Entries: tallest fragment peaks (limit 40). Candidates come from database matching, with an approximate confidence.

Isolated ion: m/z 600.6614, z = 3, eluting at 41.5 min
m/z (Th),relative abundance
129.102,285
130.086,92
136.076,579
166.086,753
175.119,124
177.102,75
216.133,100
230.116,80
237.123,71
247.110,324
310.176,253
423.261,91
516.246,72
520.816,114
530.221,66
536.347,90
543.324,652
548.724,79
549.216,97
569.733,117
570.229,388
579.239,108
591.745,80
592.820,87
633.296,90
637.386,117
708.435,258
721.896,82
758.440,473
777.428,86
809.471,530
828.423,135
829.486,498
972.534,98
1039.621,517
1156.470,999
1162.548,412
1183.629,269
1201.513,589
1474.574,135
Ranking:
1. VM[Oxidation]LGETNPLASKPGTIR (highly likely)
Modified residues: oxidation on M2 | Elemental formula: C77H134N22O25S | Calculated monoisotopic mass: 1798.9611 Da | Mass error: +0.7 ppm | Cleavages seen: 6 of 16 | Measured neutral mass: 1798.962 Da
Peak annotations: y1 at 175.119, b2 at 247.110, y5 at 543.324, y7 at 758.440, y15^2 at 777.428, y8 at 829.486, y10 at 1039.621

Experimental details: The sample analysed here came from Paramecium tetraurelia. Protein cleavage by trypsin. Which instrument? timsTOF Pro 2.